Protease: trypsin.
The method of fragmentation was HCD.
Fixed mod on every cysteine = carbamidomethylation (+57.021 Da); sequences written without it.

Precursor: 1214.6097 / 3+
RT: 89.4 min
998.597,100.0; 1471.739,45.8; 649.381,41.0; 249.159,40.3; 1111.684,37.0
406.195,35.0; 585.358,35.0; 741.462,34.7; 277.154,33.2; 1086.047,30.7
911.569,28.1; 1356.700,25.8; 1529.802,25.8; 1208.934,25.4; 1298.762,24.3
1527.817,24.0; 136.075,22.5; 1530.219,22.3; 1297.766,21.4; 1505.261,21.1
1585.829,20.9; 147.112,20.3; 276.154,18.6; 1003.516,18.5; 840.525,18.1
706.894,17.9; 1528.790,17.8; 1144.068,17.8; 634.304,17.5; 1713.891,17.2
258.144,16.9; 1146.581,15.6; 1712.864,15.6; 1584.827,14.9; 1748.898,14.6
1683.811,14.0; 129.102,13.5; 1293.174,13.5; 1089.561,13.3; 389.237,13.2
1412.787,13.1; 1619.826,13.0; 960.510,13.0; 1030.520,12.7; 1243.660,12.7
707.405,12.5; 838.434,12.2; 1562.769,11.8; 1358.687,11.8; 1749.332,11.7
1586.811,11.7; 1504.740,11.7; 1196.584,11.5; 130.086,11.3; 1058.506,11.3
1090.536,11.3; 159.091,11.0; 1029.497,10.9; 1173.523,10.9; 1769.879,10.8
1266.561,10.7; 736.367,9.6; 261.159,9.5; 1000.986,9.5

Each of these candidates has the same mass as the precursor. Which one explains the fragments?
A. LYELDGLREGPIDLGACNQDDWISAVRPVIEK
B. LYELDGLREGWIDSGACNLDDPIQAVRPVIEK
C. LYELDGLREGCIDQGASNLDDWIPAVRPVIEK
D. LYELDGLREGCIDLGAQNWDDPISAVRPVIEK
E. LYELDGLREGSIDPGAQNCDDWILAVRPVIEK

Option: A; peptide: LYELDGLREGPIDLGACNQDDWISAVRPVIEK. b and y ions that find a matching peak: 30 for A, 15 for B, 15 for C, 17 for D and 16 for E.

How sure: almost certain, 99%
Ion assignments: y1+ (147.112); y2+ (276.154); y3+ (389.237); y5+ (585.358); y6+ (741.462); y7+ (840.525); y8+ (911.569); y9+ (998.597); y10+ (1111.684); y11+ (1297.766); y11++ (649.381); y12+ (1412.787); y12++ (706.894); y13+ (1527.817); y17++ (1000.986); y18++ (1029.497); y19++ (1086.047); y27++ (1504.740); b2+ (277.154); b3+ (406.195); b5+ (634.304); b8+ (960.510); b9+ (1089.561); b10+ (1146.581); b12+ (1356.700); b13+ (1471.739); b13++ (736.367); b14+ (1584.827); b16+ (1712.864); b30++ (1683.811); y1-H2O+ (129.102); y1-NH3+ (130.086); y2-H2O+ (258.144); a2+ (249.159); precursor-NH3+++ (1208.934); immonium Y (136.075); immonium W (159.091); y11+ M+1 (1298.762); b14+ M+1 (1585.829)